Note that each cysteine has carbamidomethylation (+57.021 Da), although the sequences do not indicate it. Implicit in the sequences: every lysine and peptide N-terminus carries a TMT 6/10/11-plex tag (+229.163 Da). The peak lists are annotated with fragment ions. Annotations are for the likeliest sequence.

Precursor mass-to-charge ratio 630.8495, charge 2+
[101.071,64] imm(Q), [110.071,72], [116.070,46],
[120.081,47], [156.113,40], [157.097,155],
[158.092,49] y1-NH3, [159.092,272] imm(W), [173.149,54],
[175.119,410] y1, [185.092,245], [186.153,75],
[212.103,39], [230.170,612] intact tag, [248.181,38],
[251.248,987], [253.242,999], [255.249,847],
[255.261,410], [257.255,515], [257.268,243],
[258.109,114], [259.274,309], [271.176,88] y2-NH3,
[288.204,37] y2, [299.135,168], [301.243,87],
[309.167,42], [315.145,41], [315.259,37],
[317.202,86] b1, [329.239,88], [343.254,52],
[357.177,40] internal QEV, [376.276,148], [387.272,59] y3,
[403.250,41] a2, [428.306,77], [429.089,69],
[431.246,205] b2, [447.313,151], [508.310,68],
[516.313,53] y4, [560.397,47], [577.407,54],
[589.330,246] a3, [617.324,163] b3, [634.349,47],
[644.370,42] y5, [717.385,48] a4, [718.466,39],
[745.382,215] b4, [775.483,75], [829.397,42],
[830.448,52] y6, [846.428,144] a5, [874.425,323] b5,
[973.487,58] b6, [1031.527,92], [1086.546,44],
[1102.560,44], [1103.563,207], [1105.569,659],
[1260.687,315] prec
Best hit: SNWQEVLR
Confidence: 99%
Chemical formula: C53[13C]4H90N15[15N]O16; Calculated monoisotopic mass: 1259.6825 Da; Precursor mass error: +1.5 ppm; Explained intensity: 32%; Cleavages seen: 7 of 7; Taxon: Cyprinodon variegatus

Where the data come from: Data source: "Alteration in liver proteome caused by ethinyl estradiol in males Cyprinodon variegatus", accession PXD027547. Derived from Cyprinodon variegatus. The protease used was trypsin. Spectra were acquired on LTQ Orbitrap Elite.